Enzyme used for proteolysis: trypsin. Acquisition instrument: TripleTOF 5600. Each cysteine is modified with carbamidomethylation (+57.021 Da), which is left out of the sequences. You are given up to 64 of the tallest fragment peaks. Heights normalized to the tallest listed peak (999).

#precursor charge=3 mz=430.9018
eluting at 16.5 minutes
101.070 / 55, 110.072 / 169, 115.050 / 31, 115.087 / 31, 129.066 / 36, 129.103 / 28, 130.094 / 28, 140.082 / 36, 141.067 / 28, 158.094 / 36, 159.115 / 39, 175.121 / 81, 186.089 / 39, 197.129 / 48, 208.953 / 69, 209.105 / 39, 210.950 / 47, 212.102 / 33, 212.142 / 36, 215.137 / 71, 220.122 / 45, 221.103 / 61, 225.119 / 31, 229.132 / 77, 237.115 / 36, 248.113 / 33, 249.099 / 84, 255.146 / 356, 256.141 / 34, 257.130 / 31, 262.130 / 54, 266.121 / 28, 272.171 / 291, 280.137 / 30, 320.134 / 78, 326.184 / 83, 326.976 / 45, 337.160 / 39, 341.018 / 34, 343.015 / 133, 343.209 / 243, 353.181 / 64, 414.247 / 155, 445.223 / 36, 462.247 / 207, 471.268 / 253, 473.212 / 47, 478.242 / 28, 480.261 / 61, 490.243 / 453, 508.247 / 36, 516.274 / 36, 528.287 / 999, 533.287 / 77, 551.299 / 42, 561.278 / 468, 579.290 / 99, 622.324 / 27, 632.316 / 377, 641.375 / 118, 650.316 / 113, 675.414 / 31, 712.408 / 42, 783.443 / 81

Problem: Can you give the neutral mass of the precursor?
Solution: A neutral mass of 1289.684 Da follows from (m/z − 1.00728) × 3.

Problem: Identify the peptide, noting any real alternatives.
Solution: ELQHAALGGAAPR [almost certain]

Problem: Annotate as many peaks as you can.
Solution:
immonium Q	101.070
immonium H	110.072
int GG	115.050
int GA	129.066
y1-NH3	158.094
y1	175.121
int GGA	186.089
int HA	209.105
a2	215.137
b2-H2O	225.119
y2-NH3	255.146
y2	272.171
y3-NH3	326.184
int QHA	337.160
y3	343.209
b3-H2O	353.181
y4	414.247
y5	471.268
b4-H2O	490.243
b4	508.247
y11-NH3^2	516.274
y6	528.287
b5-H2O	561.278
b5	579.290
b6-H2O	632.316
y7	641.375
b6	650.316
y8	712.408
y9	783.443

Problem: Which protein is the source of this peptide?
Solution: Secretory carrier-associated membrane protein (SCAMP3, A0A5F9CTK5), residues 121 to 133.

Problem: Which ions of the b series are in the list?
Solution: b4, b5 and b6.